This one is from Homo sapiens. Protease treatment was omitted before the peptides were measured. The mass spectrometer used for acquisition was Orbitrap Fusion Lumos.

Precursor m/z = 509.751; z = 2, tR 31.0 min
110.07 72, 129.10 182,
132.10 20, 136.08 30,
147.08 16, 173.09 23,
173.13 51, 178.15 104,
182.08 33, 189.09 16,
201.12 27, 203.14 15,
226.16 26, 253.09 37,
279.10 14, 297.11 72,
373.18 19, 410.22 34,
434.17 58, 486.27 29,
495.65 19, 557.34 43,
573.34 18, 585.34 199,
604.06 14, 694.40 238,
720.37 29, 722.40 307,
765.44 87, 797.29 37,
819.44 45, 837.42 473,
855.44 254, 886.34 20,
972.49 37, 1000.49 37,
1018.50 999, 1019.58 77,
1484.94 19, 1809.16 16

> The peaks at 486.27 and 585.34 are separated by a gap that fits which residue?
Observed difference: 99.07. Matching residue: valine (V). Residue mass: 99.07.

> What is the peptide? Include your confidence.
SERIVHDY (prob. 0.99)

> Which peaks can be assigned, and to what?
{"p": 1018.50, "b7": 837.42, "b6": 722.40, "a6": 694.40, "b5": 585.34, "immonium H": 110.07, "y2": 297.11, "y3": 434.17, "a5": 557.34, "y1": 182.08, "immonium Y": 136.08, "b4": 486.27, "b3": 373.18, "a2": 189.09, "y2-18": 279.10}

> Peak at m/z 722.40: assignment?
The signal at m/z 722.40 is annotated b6: the first 6 residues (SERIVH), charge 1+.

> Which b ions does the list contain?
b3, b4, b5, b6 and b7.

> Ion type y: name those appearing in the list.
y1, y2 and y3.

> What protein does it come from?
Histone acetyltransferase p300 (EP300, Q09472), residues 1476 to 1483.